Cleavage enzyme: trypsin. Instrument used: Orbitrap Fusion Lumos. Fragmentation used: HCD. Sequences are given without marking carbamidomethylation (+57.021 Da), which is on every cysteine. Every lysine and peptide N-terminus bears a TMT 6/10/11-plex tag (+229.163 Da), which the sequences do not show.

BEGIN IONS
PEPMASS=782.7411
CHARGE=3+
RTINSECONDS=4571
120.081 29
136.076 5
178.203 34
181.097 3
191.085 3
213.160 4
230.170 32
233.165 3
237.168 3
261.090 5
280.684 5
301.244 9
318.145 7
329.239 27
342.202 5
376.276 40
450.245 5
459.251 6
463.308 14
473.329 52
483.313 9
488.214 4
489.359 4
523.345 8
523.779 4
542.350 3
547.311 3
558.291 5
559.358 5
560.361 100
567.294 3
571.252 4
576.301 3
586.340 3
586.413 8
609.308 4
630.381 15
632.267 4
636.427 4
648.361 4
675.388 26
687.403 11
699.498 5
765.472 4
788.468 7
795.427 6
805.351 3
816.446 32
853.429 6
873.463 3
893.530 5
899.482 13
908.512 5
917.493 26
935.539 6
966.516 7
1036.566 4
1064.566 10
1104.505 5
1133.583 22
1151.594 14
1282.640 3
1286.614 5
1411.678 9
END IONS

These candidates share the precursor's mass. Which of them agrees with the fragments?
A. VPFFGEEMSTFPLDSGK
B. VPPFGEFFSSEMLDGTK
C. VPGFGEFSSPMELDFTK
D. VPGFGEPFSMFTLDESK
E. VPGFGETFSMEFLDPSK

(E)
Tally of matched b and y ions: 3 for A, 3 for B, 6 for C, 7 for D and 17 for E.

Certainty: almost certain
Assignments: {"imm F": 120.081, "tag ion": 230.170, "internal ME": 261.090, "y3 2+": 280.684, "a1": 301.244, "b1": 329.239, "y1": 376.276, "y2": 463.308, "b3": 483.313, "internal PGFGE": 488.214, "y3-H2O": 542.350, "y3": 560.361, "b4": 630.381, "y4": 675.388, "b5": 687.403, "y5": 788.468, "b6": 816.446, "b7-H2O": 899.482, "b7": 917.493, "y6": 935.539, "a8": 1036.566, "b8": 1064.566, "b9-H2O": 1133.583, "b9": 1151.594, "b10": 1282.640, "b11": 1411.678}